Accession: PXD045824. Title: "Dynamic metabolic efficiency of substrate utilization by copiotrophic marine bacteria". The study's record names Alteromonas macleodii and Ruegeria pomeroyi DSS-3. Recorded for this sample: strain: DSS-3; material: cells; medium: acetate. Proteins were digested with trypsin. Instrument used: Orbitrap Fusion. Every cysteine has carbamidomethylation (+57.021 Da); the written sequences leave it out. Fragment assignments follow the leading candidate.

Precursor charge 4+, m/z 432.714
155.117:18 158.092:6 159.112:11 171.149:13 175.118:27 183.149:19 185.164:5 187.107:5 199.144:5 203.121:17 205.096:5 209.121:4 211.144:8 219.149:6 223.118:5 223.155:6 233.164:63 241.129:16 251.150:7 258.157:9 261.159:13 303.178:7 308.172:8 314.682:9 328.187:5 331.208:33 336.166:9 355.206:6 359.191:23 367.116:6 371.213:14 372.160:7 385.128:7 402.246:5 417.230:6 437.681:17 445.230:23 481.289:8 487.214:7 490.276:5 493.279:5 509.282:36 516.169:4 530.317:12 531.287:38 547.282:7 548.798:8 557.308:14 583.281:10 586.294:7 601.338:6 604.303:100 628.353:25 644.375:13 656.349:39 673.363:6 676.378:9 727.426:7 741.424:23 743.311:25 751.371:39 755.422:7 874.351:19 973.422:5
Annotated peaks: 359.191 is y3 +PDK, 583.281 is y5 +SH, 743.311 is y6 +C, 372.160 is y6^2+, 874.351 is y7 +M, 437.681 is y7^2+, 973.422 is y8 +V, 487.214 is y8^2+, 258.157 is b2 +TR, 355.206 is b3 +P, 509.282 is b5 +PG, 656.349 is b6 +F, 755.422 is b7 +V, 241.129 is b2-17, 481.289 is a5, 628.353 is a6, 727.426 is a7, 367.116 is int(CSH-18), 385.128 is int(CSH), 516.169 is int(MCSH)
Leading candidate: TRPPGFVVMCSHPDK (almost certain, 99%)
Monoisotopic mass: 1726.8283 Da | Bonds covered: 9 of 14 | Observed mass: 1726.827 Da | Stretches of unproven order: T1-R2, P4-G5, S11-H12, P13-K15
Further peaks fit a co-eluting peptide: HIGHIPIVEAGR, charge 3, m/z 433.58; its peaks: 175.118 is y1, 251.150 is b2, 303.178 is y3, 308.172 is b3, 445.230 is b4, 531.287 is y5, 644.375 is y6, 741.424 is y7